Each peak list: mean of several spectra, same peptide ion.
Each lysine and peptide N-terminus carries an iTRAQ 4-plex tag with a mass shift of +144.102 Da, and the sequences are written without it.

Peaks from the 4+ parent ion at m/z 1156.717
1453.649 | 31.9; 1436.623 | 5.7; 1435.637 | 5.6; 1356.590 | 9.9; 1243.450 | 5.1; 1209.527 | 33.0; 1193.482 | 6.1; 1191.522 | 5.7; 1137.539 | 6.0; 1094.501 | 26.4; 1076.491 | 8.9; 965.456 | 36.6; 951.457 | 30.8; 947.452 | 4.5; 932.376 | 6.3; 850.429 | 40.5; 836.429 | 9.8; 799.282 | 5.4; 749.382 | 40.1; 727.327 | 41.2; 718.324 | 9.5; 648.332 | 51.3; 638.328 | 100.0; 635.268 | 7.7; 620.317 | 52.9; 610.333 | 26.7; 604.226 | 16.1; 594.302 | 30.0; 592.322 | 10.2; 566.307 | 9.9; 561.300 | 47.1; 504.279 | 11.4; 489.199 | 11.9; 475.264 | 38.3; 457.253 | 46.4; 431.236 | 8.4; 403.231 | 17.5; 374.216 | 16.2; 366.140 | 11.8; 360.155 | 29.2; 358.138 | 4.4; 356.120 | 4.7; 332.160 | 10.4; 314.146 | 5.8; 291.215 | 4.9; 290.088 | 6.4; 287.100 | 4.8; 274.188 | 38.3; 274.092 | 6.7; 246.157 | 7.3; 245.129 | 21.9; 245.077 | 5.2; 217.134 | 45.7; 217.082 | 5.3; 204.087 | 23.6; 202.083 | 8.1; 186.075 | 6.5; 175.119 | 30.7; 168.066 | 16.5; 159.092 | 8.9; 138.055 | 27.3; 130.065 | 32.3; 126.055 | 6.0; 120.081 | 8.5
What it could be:
1. TQTYPTDWS[+79.9663]DDESNNPFSSTDANGDSNPFDEDTTSGTEVR (weak)
2. TQTYPTDWSDDES[+79.9663]NNPFSSTDANGDSNPFDEDTTSGTEVR (very weak)
3. TQTYPTDWSDDESNNPFS[+79.9663]STDANGDSNPFDEDTTSGTEVR (very weak)
4. TQTYPTDWSDDESNNPFSS[+79.9663]TDANGDSNPFDEDTTSGTEVR (very weak)
The site of the modification is ambiguous.
Protein match: Protein kinase C and casein kinase substrate in neurons protein 2 (Pacsin2, Q9WVE8) | Protein positions: 391-430 | Taxon: Mus musculus
Labelled peaks (first sequence): 120.081 is imm F, 159.092 is imm W, 175.119 is y1+, 202.083 is int SN, 217.082 is int TD, 217.134 is int PF-CO, 245.077 is int DE, 245.129 is int PF, 246.157 is b1+, 274.188 is y2+, 287.100 is int NGD, 314.146 is int PFS-H2O, 332.160 is int PFS, 358.138 is int DANG, 360.155 is int PFD, 374.216 is b2+, 403.231 is y3+, 457.253 is b3-H2O+, 475.264 is b3+, 489.199 is int PFDE, 504.279 is y4+, 561.300 is y5+, 604.226 is int PFDED, 610.333 is a4+, 620.317 is b4-H2O+, 635.268 is int PFSSTD, 638.328 is b4+, 648.332 is y6+, 718.324 is y13-H2O++, 727.327 is y13++, 749.382 is y7+, 836.429 is b6+, 850.429 is y8+, 947.452 is y9-H2O+, 951.457 is b7+, 965.456 is y9+, 1076.491 is y10-H2O+, 1094.501 is y10+, 1137.539 is b8+, 1191.522 is y11-H2O+, 1209.527 is y11+, 1356.590 is y12+, 1435.637 is y13-H2O+, 1436.623 is b11-H3PO4+, 1453.649 is y13+

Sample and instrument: The material is from Mus musculus. The peptide ions were fragmented by HCD.